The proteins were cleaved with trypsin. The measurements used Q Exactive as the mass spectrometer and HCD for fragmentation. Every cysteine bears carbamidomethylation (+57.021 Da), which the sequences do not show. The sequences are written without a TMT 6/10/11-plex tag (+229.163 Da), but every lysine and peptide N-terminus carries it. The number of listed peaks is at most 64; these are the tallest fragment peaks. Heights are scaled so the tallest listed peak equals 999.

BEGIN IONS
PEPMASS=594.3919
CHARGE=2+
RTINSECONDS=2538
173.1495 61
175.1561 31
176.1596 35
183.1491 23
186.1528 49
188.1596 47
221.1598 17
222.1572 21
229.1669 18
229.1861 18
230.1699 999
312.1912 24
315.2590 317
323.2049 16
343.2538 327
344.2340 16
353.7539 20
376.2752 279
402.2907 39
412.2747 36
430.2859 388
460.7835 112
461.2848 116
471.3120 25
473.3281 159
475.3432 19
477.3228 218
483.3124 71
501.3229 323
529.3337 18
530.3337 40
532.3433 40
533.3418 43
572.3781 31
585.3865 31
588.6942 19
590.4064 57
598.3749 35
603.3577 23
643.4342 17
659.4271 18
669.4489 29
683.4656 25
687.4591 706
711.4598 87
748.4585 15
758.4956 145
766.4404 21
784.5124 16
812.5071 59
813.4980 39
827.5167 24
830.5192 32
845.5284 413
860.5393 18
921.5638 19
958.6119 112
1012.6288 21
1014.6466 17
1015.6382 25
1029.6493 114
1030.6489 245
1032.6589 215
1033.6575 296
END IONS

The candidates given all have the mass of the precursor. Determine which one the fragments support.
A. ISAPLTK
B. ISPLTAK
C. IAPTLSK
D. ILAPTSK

Answer A: ISAPLTK.

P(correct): 0.99
Peak assignments: 376.2752: y1, 477.3228: y2, 590.4064: y3, 687.4591: y4, 344.2340: y4++, 758.4956: y5, 845.5284: y6, 343.2538: b1, 430.2859: b2, 501.3229: b3, 598.3749: b4, 711.4598: b5, 812.5071: b6, 669.4489: y4-H2O, 827.5167: y6-H2O, 412.2747: b2-H2O, 483.3124: b3-H2O, 315.2590: a1, 402.2907: a2, 473.3281: a3, 683.4656: a5, 784.5124: a6, 585.3865: precursor-H2O++, 312.1912: internal PLT, 230.1699: intact tag